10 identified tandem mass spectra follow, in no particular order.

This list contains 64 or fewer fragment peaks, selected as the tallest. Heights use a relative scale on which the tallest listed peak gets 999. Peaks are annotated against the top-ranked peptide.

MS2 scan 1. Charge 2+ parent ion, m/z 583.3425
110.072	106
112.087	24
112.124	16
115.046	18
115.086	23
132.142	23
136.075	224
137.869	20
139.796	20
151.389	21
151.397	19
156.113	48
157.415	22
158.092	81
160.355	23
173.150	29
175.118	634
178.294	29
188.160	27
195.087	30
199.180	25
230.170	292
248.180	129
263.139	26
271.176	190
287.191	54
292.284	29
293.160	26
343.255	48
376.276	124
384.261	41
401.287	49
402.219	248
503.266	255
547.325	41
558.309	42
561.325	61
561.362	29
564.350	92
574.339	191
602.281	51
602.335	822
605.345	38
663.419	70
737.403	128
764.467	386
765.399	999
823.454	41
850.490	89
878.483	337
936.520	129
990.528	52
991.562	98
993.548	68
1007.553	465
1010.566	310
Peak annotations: 175.118 y1, 401.287 y3, 564.350 y4, 663.419 y5, 764.467 y6, 287.191 b1, 402.219 b2, 503.266 b3, 602.335 b4, 765.399 b5, 878.483 b6, 991.562 b7, 158.092 y1-NH3, 271.176 y2-NH3, 384.261 y3-NH3, 547.325 y4-NH3, 737.403 a5, 850.490 a6, 574.339 precursor-H2O++, 263.139 int. VY, 112.087 R-NH3 immonium, 136.075 Y immonium, 230.170 tag ion
Best match: [TMT6plex]-GDTVYILR
Certainty: secure
Could also be: none in contention
Share of listed intensity explained: 72%

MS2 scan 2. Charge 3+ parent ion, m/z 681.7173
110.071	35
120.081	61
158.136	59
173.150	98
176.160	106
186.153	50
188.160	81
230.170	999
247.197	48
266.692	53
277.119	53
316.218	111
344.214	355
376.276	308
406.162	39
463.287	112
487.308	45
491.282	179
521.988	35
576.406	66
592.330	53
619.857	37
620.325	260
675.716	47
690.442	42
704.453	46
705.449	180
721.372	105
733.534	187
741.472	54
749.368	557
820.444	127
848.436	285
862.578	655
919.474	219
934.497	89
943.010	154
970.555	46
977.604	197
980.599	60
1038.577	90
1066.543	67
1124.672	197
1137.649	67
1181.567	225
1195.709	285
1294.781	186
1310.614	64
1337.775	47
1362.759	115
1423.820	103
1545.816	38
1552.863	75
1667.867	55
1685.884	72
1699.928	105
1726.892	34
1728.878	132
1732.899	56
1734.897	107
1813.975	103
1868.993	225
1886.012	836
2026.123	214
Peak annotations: 376.276 y1, 733.534 y2, 862.578 y3, 977.604 y4, 1124.672 y5, 1195.709 y6, 1294.781 y7, 1423.820 y8, 1552.863 y9, 1699.928 y10, 344.214 b1, 491.282 b2, 620.325 b3, 749.368 b4, 848.436 b5, 919.474 b6, 1066.543 b7, 1181.567 b8, 1310.614 b9, 1667.867 b10, 316.218 a1, 463.287 a2, 592.330 a3, 721.372 a4, 820.444 a5, 675.716 precursor-H2O+++, 277.119 int. FE, 406.162 int. FEE, 487.308 int. EK[TMT6plex], 120.081 F immonium, 230.170 tag ion
Best match: [TMT6plex]-NFEEVAFDEK[TMT6plex]K[TMT6plex]
Certainty: secure
Could also be: none in contention
Share of listed intensity explained: 65%

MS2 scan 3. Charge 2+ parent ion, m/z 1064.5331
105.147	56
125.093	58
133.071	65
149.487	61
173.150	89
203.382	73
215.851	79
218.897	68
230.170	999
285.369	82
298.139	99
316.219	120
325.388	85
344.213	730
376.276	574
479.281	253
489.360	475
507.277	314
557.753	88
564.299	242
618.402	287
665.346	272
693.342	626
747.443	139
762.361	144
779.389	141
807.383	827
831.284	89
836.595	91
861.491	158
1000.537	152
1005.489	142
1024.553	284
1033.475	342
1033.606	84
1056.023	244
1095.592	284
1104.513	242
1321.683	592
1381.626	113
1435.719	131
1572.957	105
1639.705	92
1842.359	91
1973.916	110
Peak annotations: 376.276 y1, 489.360 y2, 618.402 y3, 747.443 y4, 861.491 y5, 1024.553 y6, 1095.592 y7, 1321.683 y9, 1435.719 y10, 344.213 b1, 507.277 b2, 564.299 b3, 693.342 b4, 807.383 b5, 1033.475 b7, 1104.513 b8, 1381.626 b10, 1639.705 b12, 316.219 a1, 479.281 a2, 665.346 a4, 779.389 a5, 1005.489 a7, 1056.023 precursor-NH3++, 298.139 int. PEA, 230.170 tag ion
Best match: [TMT6plex]-NYGENPEAYNEELK[TMT6plex]
Certainty: secure
Could also be: none in contention
Share of listed intensity explained: 84%

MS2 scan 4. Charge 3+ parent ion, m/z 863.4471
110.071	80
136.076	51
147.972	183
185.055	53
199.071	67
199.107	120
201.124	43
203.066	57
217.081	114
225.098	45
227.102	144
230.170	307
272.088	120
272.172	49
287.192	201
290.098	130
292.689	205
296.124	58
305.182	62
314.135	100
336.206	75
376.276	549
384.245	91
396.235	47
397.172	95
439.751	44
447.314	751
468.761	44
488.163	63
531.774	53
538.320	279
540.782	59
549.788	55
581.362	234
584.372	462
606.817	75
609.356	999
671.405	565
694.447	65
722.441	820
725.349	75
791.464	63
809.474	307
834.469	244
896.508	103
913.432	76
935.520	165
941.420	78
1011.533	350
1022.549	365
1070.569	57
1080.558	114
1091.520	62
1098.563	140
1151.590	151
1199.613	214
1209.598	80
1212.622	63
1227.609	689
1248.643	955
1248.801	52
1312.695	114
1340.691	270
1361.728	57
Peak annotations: 376.276 y1, 447.314 y2, 584.372 y3, 292.689 y3++, 671.405 y4, 336.206 y4++, 834.469 y5, 935.520 y6, 1022.549 y7, 1151.590 y8, 1248.643 y9, 1361.728 y10, 287.192 b1, 384.245 b2, 538.320 b4, 609.356 b5, 722.441 b6, 809.474 b7, 896.508 b8, 1011.533 b9, 1098.563 b10, 1227.609 b11, 1340.691 b12, 791.464 b7-H2O, 1080.558 b10-H2O, 1209.598 b11-H2O, 581.362 a5, 694.447 a6, 1070.569 a10, 1199.613 a11, 1312.695 a12, 185.055 int. SD-H2O, 199.071 int. SE-H2O, 199.107 int. PE-CO, 201.124 int. LS, 203.066 int. SD, 217.081 int. SE, 225.098 int. SH, 227.102 int. PE, 272.088 int. SSD-H2O, 290.098 int. SSD, 296.124 int. PES-H2O, 314.135 int. PES, 110.071 H immonium, 136.076 Y immonium, 230.170 tag ion
Best match: [TMT6plex]-GPPGALSSDSELPESTYSHAK[TMT6plex]
Certainty: secure
Could also be: none in contention
Share of listed intensity explained: 90%

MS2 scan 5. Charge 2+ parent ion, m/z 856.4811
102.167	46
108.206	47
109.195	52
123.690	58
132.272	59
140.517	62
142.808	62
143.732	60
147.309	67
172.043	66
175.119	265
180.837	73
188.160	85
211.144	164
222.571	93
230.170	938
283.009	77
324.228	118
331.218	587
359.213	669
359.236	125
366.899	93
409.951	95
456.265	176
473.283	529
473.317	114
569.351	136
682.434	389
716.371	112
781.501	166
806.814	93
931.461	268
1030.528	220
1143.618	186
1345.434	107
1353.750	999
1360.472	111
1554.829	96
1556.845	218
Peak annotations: 175.119 y1, 359.236 y3, 473.283 y4, 716.371 y7, 931.461 y9, 1030.528 y10, 1143.618 y11, 1353.750 y13, 359.213 b1, 456.265 b2, 569.351 b3, 682.434 b4, 781.501 b5, 331.218 a1, 211.144 int. PL, 324.228 int. PLL, 230.170 tag ion
Best match: [TMT6plex]-EPLLVTNGADNALR
Certainty: secure
Could also be: none in contention
Share of listed intensity explained: 77%

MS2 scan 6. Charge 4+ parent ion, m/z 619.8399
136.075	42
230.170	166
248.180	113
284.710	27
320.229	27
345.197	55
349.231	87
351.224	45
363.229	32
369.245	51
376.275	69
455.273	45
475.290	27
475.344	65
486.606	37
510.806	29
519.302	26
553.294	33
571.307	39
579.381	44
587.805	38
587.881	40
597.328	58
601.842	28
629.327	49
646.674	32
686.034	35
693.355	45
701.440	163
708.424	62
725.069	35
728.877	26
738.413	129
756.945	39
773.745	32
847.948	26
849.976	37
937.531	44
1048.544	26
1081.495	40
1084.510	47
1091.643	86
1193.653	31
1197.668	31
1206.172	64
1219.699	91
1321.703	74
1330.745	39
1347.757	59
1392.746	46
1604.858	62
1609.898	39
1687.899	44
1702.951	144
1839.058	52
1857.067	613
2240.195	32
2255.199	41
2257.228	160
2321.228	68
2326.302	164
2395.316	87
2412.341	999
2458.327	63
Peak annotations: 376.275 y1, 475.344 y2, 701.440 y4, 351.224 y4++, 510.806 y6++, 1091.643 y7, 1219.699 y8, 1347.757 y9, 738.413 y10++, 1604.858 y11, 363.229 b4++, 629.327 b8++, 693.355 b9++, 728.877 b10++, 601.842 y8-NH3++, 1687.899 y12-CH4SO, 579.381 b3-NH3, 708.424 b4-NH3, 937.531 b6-CH4SO, 1193.653 b8-CH4SO, 1321.703 b9-CH4SO, 1392.746 b10-CH4SO, 136.075 Y immonium, 230.170 tag ion
Best match: [TMT6plex]-RPLEM[Oxidation]EQQQAYRPEVK[TMT6plex]
Certainty: secure
Could also be: none in contention
Share of listed intensity explained: 30%

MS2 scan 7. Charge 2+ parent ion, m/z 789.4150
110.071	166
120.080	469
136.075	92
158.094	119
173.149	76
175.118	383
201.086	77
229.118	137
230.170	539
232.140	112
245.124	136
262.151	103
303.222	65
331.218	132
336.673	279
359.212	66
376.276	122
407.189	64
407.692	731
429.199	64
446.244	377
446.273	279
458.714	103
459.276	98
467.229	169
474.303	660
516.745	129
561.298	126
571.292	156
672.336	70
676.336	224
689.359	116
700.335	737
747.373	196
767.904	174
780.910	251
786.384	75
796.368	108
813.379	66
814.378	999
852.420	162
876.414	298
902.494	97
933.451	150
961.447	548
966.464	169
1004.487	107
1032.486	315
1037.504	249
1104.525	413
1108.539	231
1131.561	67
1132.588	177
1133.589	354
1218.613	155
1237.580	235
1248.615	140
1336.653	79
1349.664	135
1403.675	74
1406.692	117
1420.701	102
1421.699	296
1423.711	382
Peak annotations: 175.118 y1, 262.151 y2, 474.303 y4, 902.494 y8, 1132.588 y10, 331.218 b1, 446.244 b2, 676.336 b4, 747.373 b5, 876.414 b6, 1104.525 b8, 158.094 y1-NH3, 245.124 y2-NH3, 303.222 a1, 429.199 int. AELD, 230.170 tag ion
Best match: [TMT6plex]-TDTEAELDLVSR
Certainty: secure
Could also be: none in contention
Share of listed intensity explained: 28%

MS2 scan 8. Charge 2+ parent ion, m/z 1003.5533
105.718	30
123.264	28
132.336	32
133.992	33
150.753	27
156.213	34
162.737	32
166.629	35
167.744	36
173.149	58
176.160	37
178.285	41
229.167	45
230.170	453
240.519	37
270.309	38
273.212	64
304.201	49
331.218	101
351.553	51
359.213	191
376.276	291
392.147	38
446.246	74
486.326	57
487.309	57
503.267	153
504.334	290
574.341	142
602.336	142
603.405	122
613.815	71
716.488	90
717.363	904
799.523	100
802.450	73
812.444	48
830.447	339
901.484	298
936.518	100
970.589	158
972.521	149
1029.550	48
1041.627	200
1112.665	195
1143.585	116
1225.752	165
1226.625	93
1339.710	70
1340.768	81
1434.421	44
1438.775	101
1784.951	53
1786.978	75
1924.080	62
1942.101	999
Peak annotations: 376.276 y1, 504.334 y2, 603.405 y3, 716.488 y4, 359.213 b1, 446.246 b2, 503.267 b3, 602.336 b4, 717.363 b5, 830.447 b6, 901.484 b7, 972.521 b8, 1029.550 b9, 1143.585 b10, 486.326 y2-H2O, 487.309 y2-NH3, 799.523 y5-CH4SO, 970.589 y7-CH4SO, 1041.627 y8-CH4SO, 1112.665 y9-CH4SO, 1225.752 y10-CH4SO, 1340.768 y11-CH4SO, 812.444 b6-H2O, 1226.625 b11-CH4SO, 1339.710 b12-CH4SO, 1438.775 b13-CH4SO, 331.218 a1, 574.341 a4, 802.450 a6, 230.170 tag ion
Best match: [TMT6plex]-ESGVDIAAGNM[Oxidation]LVQK[TMT6plex]
Certainty: secure
Could also be: none in contention
Share of listed intensity explained: 71%

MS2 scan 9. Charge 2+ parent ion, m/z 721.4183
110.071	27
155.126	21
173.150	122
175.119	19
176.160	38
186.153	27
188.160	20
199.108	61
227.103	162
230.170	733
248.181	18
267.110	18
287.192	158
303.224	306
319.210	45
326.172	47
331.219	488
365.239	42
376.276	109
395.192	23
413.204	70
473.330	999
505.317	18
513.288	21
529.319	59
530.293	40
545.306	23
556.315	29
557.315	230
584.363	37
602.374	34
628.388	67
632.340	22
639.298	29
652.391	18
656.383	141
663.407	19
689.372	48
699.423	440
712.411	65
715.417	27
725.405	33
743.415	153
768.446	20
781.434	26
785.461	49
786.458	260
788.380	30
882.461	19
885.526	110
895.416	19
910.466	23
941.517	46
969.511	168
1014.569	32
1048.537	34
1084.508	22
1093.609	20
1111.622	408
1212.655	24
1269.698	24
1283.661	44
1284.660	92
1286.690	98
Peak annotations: 376.276 y1, 473.330 y2, 602.374 y3, 699.423 y4, 786.458 y5, 885.526 y6, 1014.569 y7, 1111.622 y8, 556.315 y8++, 331.219 b1, 557.315 b3, 656.383 b4, 743.415 b5, 969.511 b7, 584.363 y3-H2O, 768.446 y5-H2O, 1093.609 y8-H2O, 725.405 b5-H2O, 303.224 a1, 529.319 a3, 628.388 a4, 715.417 a5, 941.517 a7, 712.411 precursor-H2O++, 199.108 int. PE-CO, 227.103 int. PE, 326.172 int. PEV, 413.204 int. PEVS, 639.298 int. PEVSPE, 230.170 tag ion
Best match: [TMT6plex]-TPEVSPEPK[TMT6plex]
Certainty: secure
Could also be: none in contention
Share of listed intensity explained: 81%

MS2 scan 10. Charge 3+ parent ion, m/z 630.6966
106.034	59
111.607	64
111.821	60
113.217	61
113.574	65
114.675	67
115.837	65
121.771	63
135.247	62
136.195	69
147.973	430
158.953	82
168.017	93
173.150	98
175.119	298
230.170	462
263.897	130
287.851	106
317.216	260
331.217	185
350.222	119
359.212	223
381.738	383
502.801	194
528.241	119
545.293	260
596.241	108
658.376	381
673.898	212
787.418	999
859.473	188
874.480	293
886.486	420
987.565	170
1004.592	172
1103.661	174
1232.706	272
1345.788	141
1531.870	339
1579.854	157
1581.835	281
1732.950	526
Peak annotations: 175.119 y1, 317.216 y3++, 381.738 y4++, 1004.592 y6, 502.801 y6++, 1103.661 y7, 1232.706 y8, 1345.788 y9, 1531.870 y10, 359.212 b1, 545.293 b2, 658.376 b3, 787.418 b4, 886.486 b5, 874.480 y5-NH3, 987.565 y6-NH3, 331.217 a1, 230.170 tag ion
Best match: [TMT6plex]-EWLEVLEETK[TMT6plex]R
Certainty: secure
Could also be: none in contention
Share of listed intensity explained: 63%

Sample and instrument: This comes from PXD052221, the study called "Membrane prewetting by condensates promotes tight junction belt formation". The sample under study is from Canis lupus familiaris. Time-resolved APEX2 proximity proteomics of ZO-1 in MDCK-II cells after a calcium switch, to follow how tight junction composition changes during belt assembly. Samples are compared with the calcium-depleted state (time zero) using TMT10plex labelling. Proteins were cut into peptides with trypsin. Tandem mass spectra were obtained on Orbitrap Fusion Lumos.